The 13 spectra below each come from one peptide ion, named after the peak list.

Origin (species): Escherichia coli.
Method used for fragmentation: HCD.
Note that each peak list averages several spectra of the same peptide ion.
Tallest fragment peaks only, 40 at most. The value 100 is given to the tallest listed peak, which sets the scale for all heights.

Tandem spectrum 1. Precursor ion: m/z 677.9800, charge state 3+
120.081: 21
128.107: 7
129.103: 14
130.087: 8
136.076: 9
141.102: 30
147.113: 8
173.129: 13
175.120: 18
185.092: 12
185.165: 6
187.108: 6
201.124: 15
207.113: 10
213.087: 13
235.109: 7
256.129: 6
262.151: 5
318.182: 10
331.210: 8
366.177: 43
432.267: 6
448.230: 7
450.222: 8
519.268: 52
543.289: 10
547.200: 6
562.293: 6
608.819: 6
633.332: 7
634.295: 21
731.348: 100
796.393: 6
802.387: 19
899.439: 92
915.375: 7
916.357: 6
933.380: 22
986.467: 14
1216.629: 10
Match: VTGETNTDDLSPAPDAWSR
Confidence: 99%
Interpreted peaks:
  175.120 y1+
  262.151 y2+
  448.230 y3+
  519.268 y4+
  634.295 y5+
  731.348 y6+
  366.177 y6++
  802.387 y7+
  899.439 y8+
  450.222 y8++
  986.467 y9+
  201.124 b2+
  933.380 b9+
  915.375 b9-H2O+
  916.357 b9-NH3+
  173.129 a2+
  185.092 internal SP
  213.087 internal PD
  256.129 internal SPA

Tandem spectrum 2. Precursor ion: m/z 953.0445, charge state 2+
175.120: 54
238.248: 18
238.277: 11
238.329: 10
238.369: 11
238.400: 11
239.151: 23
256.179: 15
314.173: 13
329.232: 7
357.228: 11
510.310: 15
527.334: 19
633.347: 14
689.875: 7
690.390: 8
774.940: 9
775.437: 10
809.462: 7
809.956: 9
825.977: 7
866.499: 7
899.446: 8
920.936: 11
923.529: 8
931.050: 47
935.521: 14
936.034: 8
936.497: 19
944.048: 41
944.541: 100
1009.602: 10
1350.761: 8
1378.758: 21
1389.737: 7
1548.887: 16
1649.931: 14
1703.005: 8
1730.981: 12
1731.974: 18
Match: VRTPSFAHLQQIPAAIR
Confidence: 90%
Interpreted peaks:
  175.120 y1+
  527.334 y5+
  1548.887 y14+
  774.940 y14++
  1649.931 y15+
  256.179 b2+
  357.228 b3+
  633.347 b11++
  1378.758 b12+
  809.462 b15++
  1730.981 b16+
  510.310 y5-NH3+
  239.151 b2-NH3+
  329.232 a3+
  1350.761 a12+
  1703.005 a16+
  944.048 prec-H2O++
  944.541 prec-NH3++
  775.437 y14++ isotope
  809.956 b15++ isotope
  1731.974 b16+ isotope

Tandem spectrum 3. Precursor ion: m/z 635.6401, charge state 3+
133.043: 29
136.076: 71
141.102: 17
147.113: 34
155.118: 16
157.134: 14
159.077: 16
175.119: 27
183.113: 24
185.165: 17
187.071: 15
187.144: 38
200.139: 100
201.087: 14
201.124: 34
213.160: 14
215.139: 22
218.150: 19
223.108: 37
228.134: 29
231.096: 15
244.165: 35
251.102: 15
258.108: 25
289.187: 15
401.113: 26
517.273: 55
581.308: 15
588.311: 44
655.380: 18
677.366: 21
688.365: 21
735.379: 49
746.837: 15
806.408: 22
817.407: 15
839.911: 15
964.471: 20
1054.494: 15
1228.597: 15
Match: VDHFADLSN[Deamidated]VESVMAAAK
Confidence: 90%
Interpreted peaks:
  147.113 y1+
  218.150 y2+
  289.187 y3+
  677.366 y7+
  806.408 y8+
  200.139 y2-H2O+
  201.124 y2-NH3+

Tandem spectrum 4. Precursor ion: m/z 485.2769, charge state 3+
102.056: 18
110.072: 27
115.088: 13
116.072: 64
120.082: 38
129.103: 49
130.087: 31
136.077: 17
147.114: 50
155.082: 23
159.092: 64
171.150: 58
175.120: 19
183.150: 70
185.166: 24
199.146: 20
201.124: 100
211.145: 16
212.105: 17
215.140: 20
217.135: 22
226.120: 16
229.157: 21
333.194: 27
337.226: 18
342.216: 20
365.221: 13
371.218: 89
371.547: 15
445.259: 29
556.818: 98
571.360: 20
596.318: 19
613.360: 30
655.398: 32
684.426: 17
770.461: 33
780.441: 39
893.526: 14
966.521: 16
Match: VELPGGRLDIAWK
Confidence: 90%
Interpreted peaks:
  147.114 y1+
  333.194 y2+
  556.818 y10++
  371.547 y10+++
  613.360 y11++
  129.103 y1-H2O+
  130.087 y1-NH3+
  201.124 a2+
  212.105 internal PGG
  596.318 internal PGGRLD
  102.056 imm. E
  159.092 imm. W

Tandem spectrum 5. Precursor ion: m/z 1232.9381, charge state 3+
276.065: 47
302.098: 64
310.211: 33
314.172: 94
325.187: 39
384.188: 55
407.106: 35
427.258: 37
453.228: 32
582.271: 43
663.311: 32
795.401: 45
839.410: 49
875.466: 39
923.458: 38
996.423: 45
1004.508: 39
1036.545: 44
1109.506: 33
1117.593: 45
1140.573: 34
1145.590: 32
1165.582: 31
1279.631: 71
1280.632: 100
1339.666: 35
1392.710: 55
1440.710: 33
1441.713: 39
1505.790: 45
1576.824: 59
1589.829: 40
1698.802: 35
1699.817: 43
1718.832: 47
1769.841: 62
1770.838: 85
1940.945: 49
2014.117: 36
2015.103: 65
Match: VN[Deamidated]GEPSMAALEQC[Carbamidomethyl]AHSPQVIALLNELQYQLSER
Confidence: 90%
Interpreted peaks:
  795.401 y6+
  923.458 y7+
  1036.545 y8+
  1165.582 y9+
  1279.631 y10+
  1392.710 y11+
  1505.790 y12+
  1576.824 y13+
  2014.117 y17+
  453.228 y7-H2O++
  302.098 internal N[Deamidated]GE
  314.172 internal ALE
  325.187 internal PQV
  1280.632 y10+ isotope
  2015.103 y17+ isotope

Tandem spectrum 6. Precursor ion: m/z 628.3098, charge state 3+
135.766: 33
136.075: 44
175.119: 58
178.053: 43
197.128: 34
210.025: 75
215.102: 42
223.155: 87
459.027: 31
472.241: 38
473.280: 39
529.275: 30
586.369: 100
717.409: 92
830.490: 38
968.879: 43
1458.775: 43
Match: VDATFSSGC[Carbamidomethyl]QLMINAIR
Confidence: 90%
Interpreted peaks:
  175.119 y1+
  473.280 y4+
  586.369 y5+
  717.409 y6+
  830.490 y7+
  215.102 b2+

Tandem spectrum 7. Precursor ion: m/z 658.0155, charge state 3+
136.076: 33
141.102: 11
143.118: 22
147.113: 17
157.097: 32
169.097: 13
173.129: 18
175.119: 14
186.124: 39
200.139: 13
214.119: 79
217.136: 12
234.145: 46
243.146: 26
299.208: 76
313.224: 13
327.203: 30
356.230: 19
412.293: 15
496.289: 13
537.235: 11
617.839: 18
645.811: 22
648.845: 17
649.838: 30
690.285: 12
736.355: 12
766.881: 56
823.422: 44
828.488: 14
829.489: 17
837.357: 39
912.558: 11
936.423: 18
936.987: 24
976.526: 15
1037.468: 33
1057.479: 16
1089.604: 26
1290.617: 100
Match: VGGLLGGKPGVTVFHM[Oxidation]GDSK
Confidence: 98%
Interpreted peaks:
  147.113 y1+
  234.145 y2+
  690.285 y6+
  837.357 y7+
  936.423 y8+
  1037.468 y9+
  1290.617 y12+
  645.811 y12++
  766.881 y15++
  823.422 y16++
  936.987 y19++
  157.097 b2+
  214.119 b3+
  327.203 b4+
  186.124 a3+
  299.208 a4+
  243.146 internal GGK
  356.230 internal LGGK

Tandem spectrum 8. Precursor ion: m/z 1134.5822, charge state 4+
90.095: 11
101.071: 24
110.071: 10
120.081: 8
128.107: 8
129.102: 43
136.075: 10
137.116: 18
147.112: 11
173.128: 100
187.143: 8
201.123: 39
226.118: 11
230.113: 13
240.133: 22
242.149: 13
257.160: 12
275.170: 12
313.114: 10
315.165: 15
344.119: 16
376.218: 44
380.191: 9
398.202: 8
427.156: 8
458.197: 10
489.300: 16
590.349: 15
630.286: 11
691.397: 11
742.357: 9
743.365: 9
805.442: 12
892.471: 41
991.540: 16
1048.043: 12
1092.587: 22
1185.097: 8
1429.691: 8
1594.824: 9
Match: TVNNDTLTIREGDALLQGGSLTGNGSVEKSGSGTLTVSNTTLTQK
Confidence: 90%
Interpreted peaks:
  147.112 y1+
  275.170 y2+
  376.218 y3+
  489.300 y4+
  590.349 y5+
  691.397 y6+
  805.442 y7+
  892.471 y8+
  991.540 y9+
  1092.587 y10+
  1594.824 y16+
  1048.043 y21++
  201.123 b2+
  315.165 b3+
  1429.691 b13+
  129.102 y1-H2O+
  257.160 y2-H2O+
  742.357 b14-NH3++
  173.128 a2+
  230.113 internal TQ
  242.149 internal LQ
  344.119 internal NND
  458.197 internal REGD
  101.071 imm. Q

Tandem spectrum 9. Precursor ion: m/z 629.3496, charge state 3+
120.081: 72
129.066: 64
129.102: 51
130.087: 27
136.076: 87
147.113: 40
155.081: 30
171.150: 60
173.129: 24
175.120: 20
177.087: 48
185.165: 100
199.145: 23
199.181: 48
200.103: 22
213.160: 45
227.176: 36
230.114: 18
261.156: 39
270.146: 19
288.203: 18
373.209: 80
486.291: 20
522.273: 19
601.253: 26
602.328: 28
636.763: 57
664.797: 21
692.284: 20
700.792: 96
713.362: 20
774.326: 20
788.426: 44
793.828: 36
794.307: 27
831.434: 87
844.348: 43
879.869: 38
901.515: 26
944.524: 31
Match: VINTNSLSLITQNNINK
Confidence: 90%
Interpreted peaks:
  147.113 y1+
  261.156 y2+
  602.328 y5+
  831.434 y7+
  944.524 y8+
  213.160 b2+
  129.102 y1-H2O+
  130.087 y1-NH3+
  713.362 y6-NH3+
  185.165 a2+

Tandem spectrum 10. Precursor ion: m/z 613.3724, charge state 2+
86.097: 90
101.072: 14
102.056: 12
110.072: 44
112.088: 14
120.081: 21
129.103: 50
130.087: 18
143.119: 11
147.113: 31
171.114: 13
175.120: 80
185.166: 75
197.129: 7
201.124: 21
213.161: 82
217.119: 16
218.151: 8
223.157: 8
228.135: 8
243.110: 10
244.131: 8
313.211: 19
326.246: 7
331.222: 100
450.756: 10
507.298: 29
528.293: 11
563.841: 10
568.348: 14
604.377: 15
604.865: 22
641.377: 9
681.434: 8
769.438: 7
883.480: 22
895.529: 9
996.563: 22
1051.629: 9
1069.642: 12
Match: VIINQIVDRR
Confidence: 99%
Interpreted peaks:
  175.120 y1+
  331.222 y2+
  450.756 y7++
  507.298 y8++
  563.841 y9++
  213.161 b2+
  326.246 b3+
  568.348 b5+
  681.434 b6+
  895.529 b8+
  1051.629 b9+
  313.211 y2-H2O+
  528.293 y4-NH3+
  641.377 y5-NH3+
  769.438 y6-NH3+
  883.480 y7-NH3+
  996.563 y8-NH3+
  185.166 a2+
  604.865 prec-NH3++
  228.135 internal IN
  243.110 internal NQ
  86.097 imm. L/I
  101.072 imm. Q
  112.088 imm. R-NH3

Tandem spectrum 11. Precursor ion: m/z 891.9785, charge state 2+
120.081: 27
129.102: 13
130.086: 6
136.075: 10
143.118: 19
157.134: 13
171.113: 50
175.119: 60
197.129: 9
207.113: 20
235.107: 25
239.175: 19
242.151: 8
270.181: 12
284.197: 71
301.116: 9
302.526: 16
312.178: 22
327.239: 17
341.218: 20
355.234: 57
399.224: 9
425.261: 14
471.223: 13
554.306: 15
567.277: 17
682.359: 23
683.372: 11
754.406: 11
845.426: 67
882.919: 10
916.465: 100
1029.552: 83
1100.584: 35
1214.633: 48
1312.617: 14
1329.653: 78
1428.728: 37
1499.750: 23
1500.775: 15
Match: VAIAVDNALAYQEIHR
Confidence: 99%
Interpreted peaks:
  175.119 y1+
  312.178 y2+
  425.261 y3+
  554.306 y4+
  682.359 y5+
  845.426 y6+
  916.465 y7+
  1029.552 y8+
  1100.584 y9+
  1214.633 y10+
  1329.653 y11+
  1428.728 y12+
  1499.750 y13+
  171.113 b2+
  284.197 b3+
  355.234 b4+
  683.372 b7+
  754.406 b8+
  1312.617 y11-NH3+
  143.118 a2+
  327.239 a4+
  207.113 internal AY-CO
  235.107 internal AY
  301.116 internal DNA
  399.224 internal IAVD
  136.075 imm. Y
  1500.775 y13+ isotope

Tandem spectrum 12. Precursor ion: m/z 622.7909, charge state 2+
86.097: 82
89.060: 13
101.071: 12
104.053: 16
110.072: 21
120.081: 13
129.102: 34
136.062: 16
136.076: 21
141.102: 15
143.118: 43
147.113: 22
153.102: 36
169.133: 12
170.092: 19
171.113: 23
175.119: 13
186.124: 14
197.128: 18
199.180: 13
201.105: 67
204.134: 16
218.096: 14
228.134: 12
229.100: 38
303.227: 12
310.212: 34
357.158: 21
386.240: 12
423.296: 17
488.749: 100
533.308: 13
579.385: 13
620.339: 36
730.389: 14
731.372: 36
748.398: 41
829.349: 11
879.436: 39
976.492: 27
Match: VAPMQSFS[Phospho]LGK
Confidence: 95%
Interpreted peaks:
  147.113 y1+
  204.134 y2+
  171.113 b2+
  129.102 y1-H2O+
  186.124 y2-H2O+
  386.240 y4-H3PO4+
  533.308 y5-H3PO4+
  620.339 y6-H3PO4+
  748.398 y7-H3PO4+
  829.349 y7-NH3+
  879.436 y8-H3PO4+
  976.492 y9-H3PO4+
  488.749 y9-H3PO4++
  153.102 b2-H2O+
  143.118 a2+
  201.105 internal PM-CO
  229.100 internal PM
  357.158 internal PMQ
  86.097 imm. L/I
  101.071 imm. Q
  104.053 imm. M
  120.081 imm. F

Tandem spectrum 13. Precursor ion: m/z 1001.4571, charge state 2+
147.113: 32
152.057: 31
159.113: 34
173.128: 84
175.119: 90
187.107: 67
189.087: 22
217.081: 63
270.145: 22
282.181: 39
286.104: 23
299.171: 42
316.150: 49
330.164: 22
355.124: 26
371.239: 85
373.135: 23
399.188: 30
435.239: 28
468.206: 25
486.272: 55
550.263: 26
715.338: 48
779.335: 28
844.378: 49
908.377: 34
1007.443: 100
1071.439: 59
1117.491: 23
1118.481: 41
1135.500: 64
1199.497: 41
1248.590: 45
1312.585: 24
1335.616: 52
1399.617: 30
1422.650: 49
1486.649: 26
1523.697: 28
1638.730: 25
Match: VSIDTSSLQYENDDLM[Oxidation]R
Confidence: 99%
Interpreted peaks:
  175.119 y1+
  435.239 y3+
  550.263 y4+
  779.335 y6+
  908.377 y7+
  1071.439 y8+
  1199.497 y9+
  1312.585 y10+
  1399.617 y11+
  1486.649 y12+
  187.107 b2+
  371.239 y3-CH4SO+
  486.272 y4-CH4SO+
  715.338 y6-CH4SO+
  844.378 y7-CH4SO+
  1007.443 y8-CH4SO+
  1135.500 y9-CH4SO+
  1248.590 y10-CH4SO+
  1335.616 y11-CH4SO+
  1422.650 y12-CH4SO+
  1523.697 y13-CH4SO+
  1638.730 y14-CH4SO+
  282.181 b3-H2O+
  159.113 a2+
  316.150 internal SID
  330.164 internal IDT